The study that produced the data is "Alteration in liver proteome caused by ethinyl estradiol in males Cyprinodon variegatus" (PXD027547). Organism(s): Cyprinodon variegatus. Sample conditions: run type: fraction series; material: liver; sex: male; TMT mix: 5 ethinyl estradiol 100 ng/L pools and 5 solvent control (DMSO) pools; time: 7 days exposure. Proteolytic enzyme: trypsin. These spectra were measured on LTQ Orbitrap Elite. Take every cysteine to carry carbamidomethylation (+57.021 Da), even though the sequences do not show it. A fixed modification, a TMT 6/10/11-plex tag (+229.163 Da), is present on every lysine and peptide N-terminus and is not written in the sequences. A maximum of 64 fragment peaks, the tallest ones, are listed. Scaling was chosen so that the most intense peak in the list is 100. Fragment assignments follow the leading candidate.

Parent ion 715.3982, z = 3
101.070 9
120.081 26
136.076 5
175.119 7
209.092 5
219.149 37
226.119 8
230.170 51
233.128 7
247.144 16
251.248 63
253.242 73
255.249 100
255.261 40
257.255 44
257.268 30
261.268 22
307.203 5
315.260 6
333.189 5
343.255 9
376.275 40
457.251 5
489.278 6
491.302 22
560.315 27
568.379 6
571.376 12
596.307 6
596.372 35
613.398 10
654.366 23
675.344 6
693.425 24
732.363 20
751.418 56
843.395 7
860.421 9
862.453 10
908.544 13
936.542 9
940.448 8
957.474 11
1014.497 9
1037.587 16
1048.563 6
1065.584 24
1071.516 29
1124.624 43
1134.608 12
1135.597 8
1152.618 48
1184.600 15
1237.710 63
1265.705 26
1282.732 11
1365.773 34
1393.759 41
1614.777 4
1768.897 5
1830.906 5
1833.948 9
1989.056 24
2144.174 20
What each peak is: 1237.710 a9, 751.418 y4, 230.170 whole tag, 1152.618 b8, 1124.624 a8, 1393.759 b10, 376.275 y1, 596.372 b3-NH3, 1365.773 a10, 1265.705 b9, 693.425 b4-NH3, 1065.584 b7, 654.366 y3, 491.302 y2, 2144.174 parent, 1037.587 a7, 1134.608 b8-H2O, 862.453 y5-NH3, 613.398 b3, 101.070 imm. Q, 343.255 b1, 936.542 b6, 1135.597 b8-NH3, 596.307 y8-NH3^2, 1048.563 b7-NH3, 315.260 a1, 136.076 imm. Y, 307.203 b3^2, 1768.897 b13
What it could be:
  INRPPEESIQPYDK | very high, 99%
Mods: only the fixed ones; Formula: C90[13C]8H156N22[15N]2O29; Mass error: +2.3 ppm; Backbone bonds with an ion: 10 of 13; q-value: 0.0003; Neutral mass: 2143.173 Da